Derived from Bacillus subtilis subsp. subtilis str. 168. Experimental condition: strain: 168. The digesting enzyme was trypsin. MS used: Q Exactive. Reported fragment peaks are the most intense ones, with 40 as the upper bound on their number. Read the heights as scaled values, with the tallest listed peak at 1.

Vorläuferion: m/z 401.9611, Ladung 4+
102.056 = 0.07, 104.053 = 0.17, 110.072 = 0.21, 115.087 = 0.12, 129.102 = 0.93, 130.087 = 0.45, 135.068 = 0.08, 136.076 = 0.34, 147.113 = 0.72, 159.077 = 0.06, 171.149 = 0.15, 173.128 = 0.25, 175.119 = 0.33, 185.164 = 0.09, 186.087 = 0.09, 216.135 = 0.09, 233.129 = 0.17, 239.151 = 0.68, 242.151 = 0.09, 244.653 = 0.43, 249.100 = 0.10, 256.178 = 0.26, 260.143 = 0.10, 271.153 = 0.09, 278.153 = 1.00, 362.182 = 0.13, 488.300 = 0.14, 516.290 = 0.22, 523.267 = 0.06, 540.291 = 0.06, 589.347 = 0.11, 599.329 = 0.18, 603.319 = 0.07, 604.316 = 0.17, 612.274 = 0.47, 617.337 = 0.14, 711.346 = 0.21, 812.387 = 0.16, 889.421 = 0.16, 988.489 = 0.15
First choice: VRPYTVNRPEDMK (99%)
Calculated mass: 1603.8141 Da; Precursor error: +0.8 ppm; Share of listed intensity explained: 62%; Bond coverage: 6 of 12; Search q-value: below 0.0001; Protein's organism: Bacillus subtilis; Observed mass: 1603.815 Da; Order taken from the database: V1-R2, P3-Y4, N7-D11
Ions assigned: 278.153 y(2) | 129.102 y(1)-H2O | 147.113 y(1) | 239.151 b(2)-NH3 | 130.087 y(1)-NH3 | 136.076 immonium Y | 256.178 b(2) | 516.290 b(4) | 599.329 b(5)-H2O | 104.053 immonium M | 889.421 y(7) | 988.489 y(8) | 617.337 b(5) | 488.300 a(4) | 589.347 a(5) | 260.143 y(2)-H2O | 271.153 internal NR | 102.056 immonium E